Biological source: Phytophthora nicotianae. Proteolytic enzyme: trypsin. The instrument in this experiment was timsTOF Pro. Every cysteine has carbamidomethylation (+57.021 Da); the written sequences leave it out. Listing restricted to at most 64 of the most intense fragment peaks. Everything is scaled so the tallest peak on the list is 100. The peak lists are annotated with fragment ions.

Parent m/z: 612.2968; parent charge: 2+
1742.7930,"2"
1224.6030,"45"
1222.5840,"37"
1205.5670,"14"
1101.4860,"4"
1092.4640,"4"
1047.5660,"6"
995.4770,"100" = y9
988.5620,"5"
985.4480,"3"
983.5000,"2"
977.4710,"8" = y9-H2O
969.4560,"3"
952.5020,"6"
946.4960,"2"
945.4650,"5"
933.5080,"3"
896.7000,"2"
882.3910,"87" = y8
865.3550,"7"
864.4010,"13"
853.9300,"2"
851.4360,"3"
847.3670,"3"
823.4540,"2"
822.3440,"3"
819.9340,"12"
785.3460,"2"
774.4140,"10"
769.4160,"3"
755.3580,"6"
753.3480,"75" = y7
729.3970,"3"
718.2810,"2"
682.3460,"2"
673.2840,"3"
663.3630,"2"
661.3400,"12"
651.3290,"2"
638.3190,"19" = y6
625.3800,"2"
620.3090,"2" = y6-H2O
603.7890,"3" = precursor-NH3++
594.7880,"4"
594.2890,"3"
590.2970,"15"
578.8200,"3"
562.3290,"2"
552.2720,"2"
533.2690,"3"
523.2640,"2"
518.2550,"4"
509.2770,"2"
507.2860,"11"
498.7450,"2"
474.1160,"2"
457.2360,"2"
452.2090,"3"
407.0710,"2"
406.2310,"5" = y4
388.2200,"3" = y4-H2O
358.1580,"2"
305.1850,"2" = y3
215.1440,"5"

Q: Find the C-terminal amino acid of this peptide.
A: K, that is, lysine.

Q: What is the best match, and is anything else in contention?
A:
1. EVLEDMTTTGK (99%)

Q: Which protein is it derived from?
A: Long-chain-fatty-acid--CoA ligase (AM587_10008701, W2IPW8), residues 602 to 612.